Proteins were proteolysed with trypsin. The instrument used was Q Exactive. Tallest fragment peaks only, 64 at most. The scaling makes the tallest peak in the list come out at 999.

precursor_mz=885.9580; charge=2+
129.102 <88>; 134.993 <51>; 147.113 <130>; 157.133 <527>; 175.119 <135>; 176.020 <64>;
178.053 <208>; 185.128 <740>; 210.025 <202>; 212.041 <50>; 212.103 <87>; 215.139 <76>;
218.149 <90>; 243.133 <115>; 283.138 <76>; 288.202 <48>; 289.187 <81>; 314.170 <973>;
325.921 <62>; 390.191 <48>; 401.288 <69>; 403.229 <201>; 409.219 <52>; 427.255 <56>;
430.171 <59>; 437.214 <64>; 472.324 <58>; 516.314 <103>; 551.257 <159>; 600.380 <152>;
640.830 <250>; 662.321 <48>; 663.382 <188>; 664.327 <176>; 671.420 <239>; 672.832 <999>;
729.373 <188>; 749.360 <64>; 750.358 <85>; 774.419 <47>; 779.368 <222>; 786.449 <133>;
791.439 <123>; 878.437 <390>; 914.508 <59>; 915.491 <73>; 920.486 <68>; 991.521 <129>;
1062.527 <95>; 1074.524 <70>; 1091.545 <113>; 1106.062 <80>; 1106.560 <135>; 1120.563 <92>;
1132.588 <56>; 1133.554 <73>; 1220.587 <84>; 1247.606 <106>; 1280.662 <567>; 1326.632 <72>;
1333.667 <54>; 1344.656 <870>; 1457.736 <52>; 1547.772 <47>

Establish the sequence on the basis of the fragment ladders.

A neutral mass of 1769.901 Da follows from the precursor at m/z 885.9580 with charge 2+.

y series, reading in from the C-terminus, initial value water plus a proton (19.018):
y1 175.119: +156.101 = R
y2 288.202: +113.083 = L/I
y3 401.288: +113.086 = L/I
y4 472.324: +71.036 = A
y? 600.380: +128.056 = perhaps Q, or A + G (order unknown)
y? 671.420: +71.040 = A
y? 786.449: +115.029 = perhaps D
y? 915.491: +129.042 = E
y? 1062.527: +147.036 = M(+15.99)
y? 1133.554: +71.027 = A
y? 1247.606: +114.052 = N
y? 1344.656: +97.050 = P
y? 1457.736: +113.080 = L/I
MH+ - last y ion: 313.17 = a gap that this step does not resolve

b series, read from the N-terminus, starting from a proton (1.007):
b2 185.128: +184.121 = perhaps A + L/I (order unknown)
b3 314.170: +129.042 = E
b4 427.255: +113.085 = L/I

Reading, N- to C-terminus: [184.121]ELPNAM(ox)E[115.029]A[128.056]ALLR (unresolved stretches are given as masses). Mass does not tell L from I, so L stands for either.

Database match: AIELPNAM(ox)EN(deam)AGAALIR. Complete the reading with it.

184.121: AI, 184.121 by calculation
115.029: N(deam), 115.027 by calculation
128.056: GA, 128.059 by calculation
Total: 1769.898 Da calculated, 1769.901 Da from the precursor.

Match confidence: 0.99
Peak assignments:
- 157.133: a2
- 175.119: y1
- 185.128: b2
- 212.103: internal-PN
- 215.139: internal-IE-CO
- 243.133: internal-IE
- 283.138: internal-PNA
- 288.202: y2
- 314.170: b3
- 401.288: y3
- 427.255: b4
- 472.324: y4
- 600.380: y6
- 640.830: y13-CH4SO²⁺
- 664.327: y13-NH3²⁺
- 671.420: y7
- 672.832: y13²⁺
- 729.373: y14²⁺
- 786.449: y8
- 915.491: y9
- 1062.527: y10
- 1133.554: y11
- 1247.606: y12
- 1280.662: y13-CH4SO
- 1326.632: y13-H2O
- 1344.656: y13
- 1457.736: y14